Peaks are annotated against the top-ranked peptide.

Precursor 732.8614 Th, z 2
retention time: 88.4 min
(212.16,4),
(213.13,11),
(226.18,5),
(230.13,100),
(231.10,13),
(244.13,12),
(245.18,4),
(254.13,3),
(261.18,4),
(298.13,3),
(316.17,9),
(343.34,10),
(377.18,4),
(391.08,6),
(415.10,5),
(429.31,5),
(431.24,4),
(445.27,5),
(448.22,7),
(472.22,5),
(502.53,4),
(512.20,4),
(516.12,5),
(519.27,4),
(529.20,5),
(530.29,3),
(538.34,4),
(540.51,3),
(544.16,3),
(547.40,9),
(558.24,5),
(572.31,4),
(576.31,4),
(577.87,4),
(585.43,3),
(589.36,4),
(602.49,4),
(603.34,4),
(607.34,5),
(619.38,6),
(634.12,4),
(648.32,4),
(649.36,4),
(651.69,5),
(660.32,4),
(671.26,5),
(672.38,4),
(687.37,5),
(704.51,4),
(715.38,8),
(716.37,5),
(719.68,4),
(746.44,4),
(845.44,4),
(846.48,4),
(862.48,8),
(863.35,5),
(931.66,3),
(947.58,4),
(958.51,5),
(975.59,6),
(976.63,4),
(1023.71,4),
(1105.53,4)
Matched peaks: 230.13 is y2, 343.34 is y3, 244.13 is b2, 391.08 is b3, 448.22 is b4, 547.40 is b5, 862.48 is b7, 975.59 is b8, 212.16 is y2-H2O, 213.13 is y2-NH3, 585.43 is y5-H2O, 226.18 is b2-H2O, 431.24 is b4-NH3, 845.44 is b7-NH3, 958.51 is b8-NH3, 1105.53 is b9-NH3, 519.27 is a5, 863.35 is b7 M+1, 976.63 is b8 M+1
Proposed sequence: NEFGVWEIFLPN
How sure: very strong, 99%
Mass error: -0.2 ppm
Bond coverage: 8 of 11
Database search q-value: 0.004
Observed mass: 1463.708 Da
Peptide ends: one end was not made by the enzyme
Stretches of unproven order: N1-E2, W6-E7, P11-N12

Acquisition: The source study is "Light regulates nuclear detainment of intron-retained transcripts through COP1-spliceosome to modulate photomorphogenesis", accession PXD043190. Taxonomy: Arabidopsis thaliana. Recorded for this sample: genotype: DCS4 overexpression (Flag tag); treatment: immunoprecipitation bait DCS4 (Flag tag). Proteins were subjected to digestion with trypsin. Data were collected with HCD fragmentation on Orbitrap Fusion. Expect fragment mass errors of up to 0.5 m/z.